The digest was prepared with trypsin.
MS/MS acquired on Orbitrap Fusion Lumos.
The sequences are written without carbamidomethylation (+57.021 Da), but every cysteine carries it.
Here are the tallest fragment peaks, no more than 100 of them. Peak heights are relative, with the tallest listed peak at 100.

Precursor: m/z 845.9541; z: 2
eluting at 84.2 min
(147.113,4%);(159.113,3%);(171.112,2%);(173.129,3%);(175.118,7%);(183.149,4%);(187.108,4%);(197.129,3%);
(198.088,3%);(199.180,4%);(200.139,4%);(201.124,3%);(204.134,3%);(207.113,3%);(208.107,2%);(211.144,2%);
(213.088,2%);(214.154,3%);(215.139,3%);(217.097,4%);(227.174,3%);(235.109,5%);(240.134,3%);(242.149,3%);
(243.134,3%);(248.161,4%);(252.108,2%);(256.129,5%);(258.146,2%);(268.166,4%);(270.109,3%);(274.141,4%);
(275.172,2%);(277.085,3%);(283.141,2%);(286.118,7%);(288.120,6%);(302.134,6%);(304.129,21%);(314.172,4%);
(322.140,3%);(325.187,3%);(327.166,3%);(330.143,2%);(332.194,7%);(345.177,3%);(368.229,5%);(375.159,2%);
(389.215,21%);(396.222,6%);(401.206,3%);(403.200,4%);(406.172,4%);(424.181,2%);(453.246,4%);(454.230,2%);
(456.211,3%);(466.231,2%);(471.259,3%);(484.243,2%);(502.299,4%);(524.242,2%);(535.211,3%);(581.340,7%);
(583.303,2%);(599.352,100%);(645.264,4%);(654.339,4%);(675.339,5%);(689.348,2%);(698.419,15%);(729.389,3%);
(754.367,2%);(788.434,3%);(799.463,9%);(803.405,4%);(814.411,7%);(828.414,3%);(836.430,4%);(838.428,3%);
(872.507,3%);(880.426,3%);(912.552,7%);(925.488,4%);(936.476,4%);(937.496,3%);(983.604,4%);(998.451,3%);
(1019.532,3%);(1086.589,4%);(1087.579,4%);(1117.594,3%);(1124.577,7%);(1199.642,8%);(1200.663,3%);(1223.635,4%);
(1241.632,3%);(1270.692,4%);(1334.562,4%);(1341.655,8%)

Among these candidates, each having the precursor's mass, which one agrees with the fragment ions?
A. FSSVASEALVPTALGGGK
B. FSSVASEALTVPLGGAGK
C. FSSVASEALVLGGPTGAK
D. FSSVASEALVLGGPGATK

B. Ion types: b and y; matched: 10 for A, 13 for B, 9 for C and 9 for D.

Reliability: very high, 99%
Peak annotations:
147.113 → y1
171.112 → VA internal
173.129 → TV-CO internal
183.149 → PL-CO internal
187.108 → y2-NH3
197.129 → VP internal
201.124 → TV internal
204.134 → y2
207.113 → a2
211.144 → PL internal
215.139 → LT internal
217.097 → b2-H2O
235.109 → b2
256.129 → SSV-H2O internal
258.146 → y3-NH3
268.166 → PLG internal
270.109 → ASE-H2O internal
274.141 → SSV internal
275.172 → y3
288.120 → ASE internal
304.129 → b3-H2O
314.172 → EAL internal
322.140 → b3
325.187 → PLGG internal
332.194 → y4
345.177 → SSVA internal
389.215 → y5
396.222 → PLGGA internal
401.206 → SEAL internal
403.200 → b4-H2O
453.246 → PLGGAG internal
502.299 → y6
599.352 → y7
698.419 → y8
799.463 → y9
912.552 → y10
1270.692 → y14